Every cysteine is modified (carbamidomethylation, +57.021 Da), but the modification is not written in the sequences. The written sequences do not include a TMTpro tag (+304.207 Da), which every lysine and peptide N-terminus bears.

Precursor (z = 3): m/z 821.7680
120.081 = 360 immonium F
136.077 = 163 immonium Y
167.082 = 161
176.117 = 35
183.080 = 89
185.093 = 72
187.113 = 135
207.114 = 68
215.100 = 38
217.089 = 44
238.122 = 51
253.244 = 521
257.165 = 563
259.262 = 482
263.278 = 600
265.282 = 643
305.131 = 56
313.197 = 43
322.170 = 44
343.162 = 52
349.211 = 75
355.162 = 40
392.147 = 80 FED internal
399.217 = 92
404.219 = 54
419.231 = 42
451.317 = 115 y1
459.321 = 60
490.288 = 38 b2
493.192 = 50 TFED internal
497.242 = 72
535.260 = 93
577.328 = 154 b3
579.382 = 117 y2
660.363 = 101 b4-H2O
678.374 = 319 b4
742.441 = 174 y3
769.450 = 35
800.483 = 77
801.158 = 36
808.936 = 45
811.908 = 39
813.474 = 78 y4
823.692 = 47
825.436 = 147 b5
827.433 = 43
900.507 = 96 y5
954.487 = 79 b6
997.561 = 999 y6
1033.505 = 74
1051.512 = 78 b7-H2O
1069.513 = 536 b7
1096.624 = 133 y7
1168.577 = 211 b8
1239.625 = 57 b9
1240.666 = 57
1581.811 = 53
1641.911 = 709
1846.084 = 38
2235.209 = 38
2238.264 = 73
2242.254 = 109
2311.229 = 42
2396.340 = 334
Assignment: NASTFEDVAQVPSAYQK
Confidence: 99%
Modified residues: only the fixed ones | Error: -4.7 ppm | Intensity explained: 40% | Species: Cricetulus griseus | Measured neutral mass: 2462.282 Da | Stretches of unproven order: N1-A2

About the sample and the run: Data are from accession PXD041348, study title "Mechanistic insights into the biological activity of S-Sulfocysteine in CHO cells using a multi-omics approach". In terms of species, the sample is from Cricetulus griseus. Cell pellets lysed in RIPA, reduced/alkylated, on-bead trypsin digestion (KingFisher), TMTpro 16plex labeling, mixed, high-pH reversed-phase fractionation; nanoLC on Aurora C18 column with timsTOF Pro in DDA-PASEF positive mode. Sample details: run type: fraction series; strain: CHO-K1 GS; material: cells; extract: tryptic peptides, high pH reversed-phase fraction; fraction: fraction 3. Digestion protease: trypsin. The instrument used was timsTOF Pro.